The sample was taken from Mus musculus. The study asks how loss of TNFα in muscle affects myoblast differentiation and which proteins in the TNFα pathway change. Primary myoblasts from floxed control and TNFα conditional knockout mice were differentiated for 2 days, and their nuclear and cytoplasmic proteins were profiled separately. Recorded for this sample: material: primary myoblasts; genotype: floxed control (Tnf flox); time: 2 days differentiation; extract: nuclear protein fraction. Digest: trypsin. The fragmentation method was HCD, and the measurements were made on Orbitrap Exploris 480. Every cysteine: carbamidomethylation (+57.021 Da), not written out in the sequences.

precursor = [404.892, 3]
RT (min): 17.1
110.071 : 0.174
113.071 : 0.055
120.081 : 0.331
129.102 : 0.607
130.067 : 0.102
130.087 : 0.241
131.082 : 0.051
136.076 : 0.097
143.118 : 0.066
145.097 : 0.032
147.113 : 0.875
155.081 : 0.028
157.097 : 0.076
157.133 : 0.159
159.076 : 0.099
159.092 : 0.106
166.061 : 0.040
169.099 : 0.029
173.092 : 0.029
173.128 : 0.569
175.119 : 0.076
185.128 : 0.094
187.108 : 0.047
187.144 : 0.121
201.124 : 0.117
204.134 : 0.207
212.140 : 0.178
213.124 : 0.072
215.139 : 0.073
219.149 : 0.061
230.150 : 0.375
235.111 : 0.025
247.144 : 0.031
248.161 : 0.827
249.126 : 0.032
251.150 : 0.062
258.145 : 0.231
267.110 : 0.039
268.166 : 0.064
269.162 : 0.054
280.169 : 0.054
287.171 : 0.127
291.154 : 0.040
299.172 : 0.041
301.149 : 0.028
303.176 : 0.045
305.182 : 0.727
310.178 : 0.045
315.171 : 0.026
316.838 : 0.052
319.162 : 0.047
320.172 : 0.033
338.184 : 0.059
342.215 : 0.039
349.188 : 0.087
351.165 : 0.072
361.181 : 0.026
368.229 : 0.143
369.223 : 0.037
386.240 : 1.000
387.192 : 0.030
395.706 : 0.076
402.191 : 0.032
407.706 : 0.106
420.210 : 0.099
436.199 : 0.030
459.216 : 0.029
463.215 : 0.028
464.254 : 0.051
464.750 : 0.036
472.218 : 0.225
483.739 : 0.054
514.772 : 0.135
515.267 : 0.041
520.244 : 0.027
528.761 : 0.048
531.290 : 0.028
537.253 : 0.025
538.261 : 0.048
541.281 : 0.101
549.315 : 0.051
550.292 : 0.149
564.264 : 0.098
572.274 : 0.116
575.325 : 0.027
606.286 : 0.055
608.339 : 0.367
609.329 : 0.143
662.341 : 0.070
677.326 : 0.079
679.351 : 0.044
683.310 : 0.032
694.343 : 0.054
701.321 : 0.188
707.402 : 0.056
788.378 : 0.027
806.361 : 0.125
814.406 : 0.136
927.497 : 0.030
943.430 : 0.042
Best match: IATLLHQSSDK
P(correct): 99%
Modifications: none | Share of listed intensity explained: 26% | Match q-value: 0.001 | Protein: Myosin-9 (Myh9, Q8VDD5) | Taxon: Mus musculus | Precursor neutral mass: 1211.654 Da | Order taken from the database: Q7-D10
Annotated peaks:
110.071	imm(H)
129.102	y1-H2O
130.087	y1-NH3
147.113	y1
157.133	a2
185.128	b2
268.166	b3-H2O
351.165	y6^2
407.706	y7^2
514.772	y9^2
541.281	y10-H2O^2
550.292	y10^2
564.264	y5
683.310	y6-H2O
701.321	y6
814.406	y7
927.497	y8